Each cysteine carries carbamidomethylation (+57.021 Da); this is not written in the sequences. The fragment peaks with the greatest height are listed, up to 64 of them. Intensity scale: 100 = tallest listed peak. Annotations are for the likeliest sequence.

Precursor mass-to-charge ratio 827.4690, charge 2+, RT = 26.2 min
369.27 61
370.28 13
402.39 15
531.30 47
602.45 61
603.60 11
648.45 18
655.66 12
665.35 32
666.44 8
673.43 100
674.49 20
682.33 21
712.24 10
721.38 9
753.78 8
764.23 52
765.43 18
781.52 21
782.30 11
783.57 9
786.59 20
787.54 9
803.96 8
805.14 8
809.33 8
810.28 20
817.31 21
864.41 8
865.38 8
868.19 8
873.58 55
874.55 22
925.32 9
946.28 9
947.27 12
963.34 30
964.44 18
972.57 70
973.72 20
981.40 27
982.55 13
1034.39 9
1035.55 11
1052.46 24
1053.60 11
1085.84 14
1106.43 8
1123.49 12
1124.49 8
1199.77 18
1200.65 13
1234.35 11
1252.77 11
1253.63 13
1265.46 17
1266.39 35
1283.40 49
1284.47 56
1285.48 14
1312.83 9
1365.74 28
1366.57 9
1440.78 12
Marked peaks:
402.39  y3
531.30  y4
602.45  y5
673.43  y6
786.59  y7
1440.78  y14
981.40  b10
1123.49  b12
1252.77  b13
1365.74  b14
1035.55  b11-NH3
603.60  y5 iso1
674.49  y6 iso1
787.54  y7 iso1
982.55  b10 iso1
1124.49  b12 iso1
1366.57  b14 iso1
Proposed peptide: NVGSLNIVAIAAELNR - 99%
Modifications: none; Elemental formula: C71H124N22O23; Error: +1.5 ppm; Explained intensity: 31%; From protein: Dihydrolipoamide acetyltransferase component of pyruvate dehydrogenase complex (LEL_01686, A0A168KTR3); Protein positions: 359-374; Observed mass: 1652.923 Da; Order not shown by the fragments: N1-V2, G3-A9, N15-R16

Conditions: The proteins underwent trypsin digestion. Instrument for these spectra: LTQ Orbitrap. Fragment masses are of low resolution, good to about 0.5 m/z.